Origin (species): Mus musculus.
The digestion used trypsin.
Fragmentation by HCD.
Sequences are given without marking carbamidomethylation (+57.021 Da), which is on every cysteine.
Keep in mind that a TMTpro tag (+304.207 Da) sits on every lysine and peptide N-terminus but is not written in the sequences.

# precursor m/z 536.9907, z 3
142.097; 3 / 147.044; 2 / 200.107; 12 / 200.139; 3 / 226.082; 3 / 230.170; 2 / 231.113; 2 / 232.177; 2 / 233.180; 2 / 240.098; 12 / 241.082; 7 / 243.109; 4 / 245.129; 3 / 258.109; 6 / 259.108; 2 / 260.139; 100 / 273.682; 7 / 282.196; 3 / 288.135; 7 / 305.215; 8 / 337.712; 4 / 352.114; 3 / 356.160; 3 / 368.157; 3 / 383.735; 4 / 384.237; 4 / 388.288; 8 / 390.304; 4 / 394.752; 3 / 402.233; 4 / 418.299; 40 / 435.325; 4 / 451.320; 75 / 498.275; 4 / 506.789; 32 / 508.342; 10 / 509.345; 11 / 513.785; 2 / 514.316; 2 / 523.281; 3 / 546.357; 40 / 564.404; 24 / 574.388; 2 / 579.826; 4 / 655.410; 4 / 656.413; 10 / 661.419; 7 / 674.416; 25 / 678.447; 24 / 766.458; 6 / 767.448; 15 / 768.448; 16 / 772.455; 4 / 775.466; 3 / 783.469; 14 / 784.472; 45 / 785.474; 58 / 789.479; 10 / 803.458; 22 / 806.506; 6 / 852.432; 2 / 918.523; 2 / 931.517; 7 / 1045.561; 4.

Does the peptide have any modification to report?
None to report.

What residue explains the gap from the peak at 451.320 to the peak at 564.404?
That is a gap of 113.084, so it matches leucine or isoleucine (L/I) (residue mass 113.084).

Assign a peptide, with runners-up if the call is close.
LQQEQNLK - very strong, 99%

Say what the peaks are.
305.215 -> tag ion, 390.304 -> a(1), 418.299 -> b(1), 451.320 -> y(1), 546.357 -> b(2), 564.404 -> y(2), 661.419 -> y(3)-NH3, 674.416 -> b(3), 678.447 -> y(3), 775.466 -> a(4), 789.479 -> y(4)-NH3, 803.458 -> b(4), 806.506 -> y(4), 918.523 -> y(5)-NH3, 931.517 -> b(5), 1045.561 -> b(6)

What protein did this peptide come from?
Coiled-coil domain-containing protein 177 (Ccdc177, Q3UHB8), residues 454 to 461.